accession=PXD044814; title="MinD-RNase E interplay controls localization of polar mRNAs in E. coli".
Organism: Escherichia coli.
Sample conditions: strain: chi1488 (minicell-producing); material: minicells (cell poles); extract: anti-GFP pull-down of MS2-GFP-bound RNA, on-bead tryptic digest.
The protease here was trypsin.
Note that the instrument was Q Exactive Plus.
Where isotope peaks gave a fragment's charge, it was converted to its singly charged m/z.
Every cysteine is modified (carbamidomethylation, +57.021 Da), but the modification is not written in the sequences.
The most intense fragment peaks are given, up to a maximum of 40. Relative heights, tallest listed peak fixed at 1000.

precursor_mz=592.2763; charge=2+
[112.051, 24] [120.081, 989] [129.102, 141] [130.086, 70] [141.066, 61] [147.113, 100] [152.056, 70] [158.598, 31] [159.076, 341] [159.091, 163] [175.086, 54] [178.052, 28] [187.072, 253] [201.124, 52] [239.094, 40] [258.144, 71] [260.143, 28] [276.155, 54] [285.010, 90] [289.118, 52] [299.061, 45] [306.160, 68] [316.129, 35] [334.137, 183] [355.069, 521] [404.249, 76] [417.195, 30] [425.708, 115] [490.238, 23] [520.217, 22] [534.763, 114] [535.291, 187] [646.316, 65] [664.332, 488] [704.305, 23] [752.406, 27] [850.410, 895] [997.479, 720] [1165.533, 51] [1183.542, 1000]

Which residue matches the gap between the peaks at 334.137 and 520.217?
Here the gap is 186.080, a match for tryptophan (W) with its residue mass of 186.079.

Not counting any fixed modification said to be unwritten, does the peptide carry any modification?
None to report.

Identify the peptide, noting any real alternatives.
DAFWEMKEK
Confidence: 99%

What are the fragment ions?
120.081 -> imm. F | 129.102 -> y(1)-H2O+ | 130.086 -> y(1)-NH3+ | 147.113 -> y(1)+ | 159.076 -> a(2)+ | 159.091 -> imm. W | 187.072 -> b(2)+ | 258.144 -> y(2)-H2O+ | 260.143 -> int(MK) | 276.155 -> y(2)+ | 316.129 -> b(3)-H2O+ | 334.137 -> b(3)+ | 404.249 -> y(3)+ | 417.195 -> y(6)-NH3++ | 425.708 -> y(6)++ | 490.238 -> y(7)-H2O++ | 520.217 -> b(4)+ | 534.763 -> y(8)++ | 535.291 -> y(4)+ | 646.316 -> y(5)-H2O+ | 664.332 -> y(5)+ | 850.410 -> y(6)+ | 997.479 -> y(7)+ | 1183.542 -> precursor+

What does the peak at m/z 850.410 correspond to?
It is y(6)+ at m/z 850.410: the last 6 residues (WEMKEK), charge 1+.

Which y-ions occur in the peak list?
y1, y2, y3, y4, y5, y6, y7 and y8.